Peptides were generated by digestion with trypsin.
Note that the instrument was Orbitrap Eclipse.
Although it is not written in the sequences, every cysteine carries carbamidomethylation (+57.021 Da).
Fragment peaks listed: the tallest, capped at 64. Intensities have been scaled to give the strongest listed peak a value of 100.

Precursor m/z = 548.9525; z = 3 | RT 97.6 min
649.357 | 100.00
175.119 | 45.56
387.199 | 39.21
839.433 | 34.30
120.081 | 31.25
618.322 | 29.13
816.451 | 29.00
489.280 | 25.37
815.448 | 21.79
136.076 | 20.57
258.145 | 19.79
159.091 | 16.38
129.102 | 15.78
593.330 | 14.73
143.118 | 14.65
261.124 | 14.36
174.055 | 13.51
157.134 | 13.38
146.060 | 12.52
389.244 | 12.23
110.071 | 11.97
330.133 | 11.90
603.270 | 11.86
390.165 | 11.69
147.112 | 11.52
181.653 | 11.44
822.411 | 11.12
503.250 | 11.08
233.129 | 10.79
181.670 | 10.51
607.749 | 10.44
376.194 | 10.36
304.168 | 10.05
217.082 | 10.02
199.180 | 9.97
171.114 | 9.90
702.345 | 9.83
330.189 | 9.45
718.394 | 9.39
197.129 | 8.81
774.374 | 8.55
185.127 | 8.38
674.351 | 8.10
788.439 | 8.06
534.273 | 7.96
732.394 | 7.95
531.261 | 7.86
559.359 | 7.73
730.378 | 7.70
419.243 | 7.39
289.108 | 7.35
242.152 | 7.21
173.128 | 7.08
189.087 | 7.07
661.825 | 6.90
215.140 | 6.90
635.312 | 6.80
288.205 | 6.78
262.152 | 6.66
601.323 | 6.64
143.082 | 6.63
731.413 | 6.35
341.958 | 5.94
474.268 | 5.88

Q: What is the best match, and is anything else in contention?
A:
  ALSEVLDEGLELNSR [0.99]

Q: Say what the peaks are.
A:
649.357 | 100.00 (?)
175.119 | 45.56 (y1)
387.199 | 39.21 (?)
839.433 | 34.30 (?)
120.081 | 31.25 (?)
618.322 | 29.13 (y5)
816.451 | 29.00 (?)
489.280 | 25.37 (y4)
815.448 | 21.79 (?)
136.076 | 20.57 (?)
258.145 | 19.79 (?)
159.091 | 16.38 (?)
129.102 | 15.78 (?)
593.330 | 14.73 (?)
143.118 | 14.65 (?)
261.124 | 14.36 (?)
174.055 | 13.51 (?)
157.134 | 13.38 (a2)
146.060 | 12.52 (?)
389.244 | 12.23 (?)
110.071 | 11.97 (?)
330.133 | 11.90 (?)
603.270 | 11.86 (?)
390.165 | 11.69 (?)
147.112 | 11.52 (?)
181.653 | 11.44 (?)
822.411 | 11.12 (?)
503.250 | 11.08 (?)
233.129 | 10.79 (?)
181.670 | 10.51 (?)
607.749 | 10.44 (?)
376.194 | 10.36 (y3)
304.168 | 10.05 (?)
217.082 | 10.02 (?)
199.180 | 9.97 (?)
171.114 | 9.90 (?)
702.345 | 9.83 (?)
330.189 | 9.45 (?)
718.394 | 9.39 (?)
197.129 | 8.81 (?)
774.374 | 8.55 (?)
185.127 | 8.38 (b2)
674.351 | 8.10 (?)
788.439 | 8.06 (y7)
534.273 | 7.96 (?)
732.394 | 7.95 (?)
531.261 | 7.86 (?)
559.359 | 7.73 (?)
730.378 | 7.70 (?)
419.243 | 7.39 (?)
289.108 | 7.35 (?)
242.152 | 7.21 (?)
173.128 | 7.08 (?)
189.087 | 7.07 (?)
661.825 | 6.90 (?)
215.140 | 6.90 (?)
635.312 | 6.80 (?)
288.205 | 6.78 (?)
262.152 | 6.66 (y2)
601.323 | 6.64 (?)
143.082 | 6.63 (?)
731.413 | 6.35 (y6)
341.958 | 5.94 (?)
474.268 | 5.88 (?)

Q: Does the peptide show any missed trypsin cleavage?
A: Count: 0.

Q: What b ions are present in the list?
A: b2.